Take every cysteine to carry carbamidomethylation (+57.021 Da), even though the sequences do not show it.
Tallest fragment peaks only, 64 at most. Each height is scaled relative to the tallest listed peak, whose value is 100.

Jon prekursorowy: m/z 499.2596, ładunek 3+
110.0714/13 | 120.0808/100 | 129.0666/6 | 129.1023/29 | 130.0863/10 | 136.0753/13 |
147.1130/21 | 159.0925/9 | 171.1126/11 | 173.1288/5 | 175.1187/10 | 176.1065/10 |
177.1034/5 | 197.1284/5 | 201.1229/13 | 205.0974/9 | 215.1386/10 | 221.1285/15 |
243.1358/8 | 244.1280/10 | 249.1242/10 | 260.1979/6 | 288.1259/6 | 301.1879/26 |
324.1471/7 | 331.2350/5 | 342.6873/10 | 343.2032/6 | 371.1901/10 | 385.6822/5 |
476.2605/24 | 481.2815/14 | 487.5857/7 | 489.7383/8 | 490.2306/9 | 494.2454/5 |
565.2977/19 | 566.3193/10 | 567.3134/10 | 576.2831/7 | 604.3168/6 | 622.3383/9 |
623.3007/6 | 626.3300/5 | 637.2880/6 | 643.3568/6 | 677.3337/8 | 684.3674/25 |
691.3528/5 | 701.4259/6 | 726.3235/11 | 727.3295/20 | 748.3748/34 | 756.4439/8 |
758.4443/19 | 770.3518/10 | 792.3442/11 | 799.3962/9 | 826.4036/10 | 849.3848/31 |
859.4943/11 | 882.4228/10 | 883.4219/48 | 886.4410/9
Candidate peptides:
#1 WHNQATGEQIAIK	strong
Modified residues: none | Precursor error: -0.6 ppm | Share of listed intensity explained: 17% | Source protein: Inhibitor of nuclear factor kappa-B kinase subunit beta (Ikbkb, O88351) | Residues: 32-44 | Organism: Mus musculus | Measured neutral mass: 1494.757 Da | Order taken from the database: W1-H2, N3-A5, E8-I10
Matched peaks: {"immonium H": 110.0714, "y1-H2O+": 129.1023, "y1-NH3+": 130.0863, "y1+": 147.1130, "immonium W": 159.0925, "y2+": 260.1979, "b2+": 324.1471, "y3+": 331.2350, "b5+": 637.2880, "y6+": 701.4259, "y7+": 758.4443, "y8+": 859.4943}

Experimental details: This sample is of Mus musculus origin. Experimental condition: material: primary myoblasts; genotype: floxed control (Tnf flox); time: 2 days differentiation; extract: cytoplasmic protein fraction. Protein digestion was performed with trypsin. Instrument: Orbitrap Exploris 480; fragmentation: HCD.